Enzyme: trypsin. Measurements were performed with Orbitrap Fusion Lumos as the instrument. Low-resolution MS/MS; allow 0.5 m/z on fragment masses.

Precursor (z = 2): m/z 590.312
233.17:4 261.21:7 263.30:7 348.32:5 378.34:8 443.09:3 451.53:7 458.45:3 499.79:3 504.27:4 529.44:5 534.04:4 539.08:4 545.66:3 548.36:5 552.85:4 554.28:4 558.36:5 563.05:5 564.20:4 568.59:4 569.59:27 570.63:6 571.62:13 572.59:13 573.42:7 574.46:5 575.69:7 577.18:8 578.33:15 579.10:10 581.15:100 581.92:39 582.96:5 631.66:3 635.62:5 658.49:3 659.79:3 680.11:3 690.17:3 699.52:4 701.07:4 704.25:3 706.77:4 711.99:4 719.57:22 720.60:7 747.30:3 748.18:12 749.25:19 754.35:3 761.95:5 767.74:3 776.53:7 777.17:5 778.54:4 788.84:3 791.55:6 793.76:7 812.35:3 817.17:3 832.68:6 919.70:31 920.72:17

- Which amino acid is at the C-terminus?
  Lysine, written K.

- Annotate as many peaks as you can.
  719.57 = y7 | 832.68 = y8 +L | 919.70 = y9 +S | 348.32 = b3 +LFS | 658.49 = b6-H2O | 581.15 = parent-H2O^2 | 720.60 = y7 M+1 | 920.72 = y9 M+1

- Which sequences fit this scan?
  #1 LFSLSQGWGGK [secure]

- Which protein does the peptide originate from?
  HECT-type E3 ubiquitin transferase (UPL1-1, D8T159), residues 158 to 168 (shared; other genes: 1).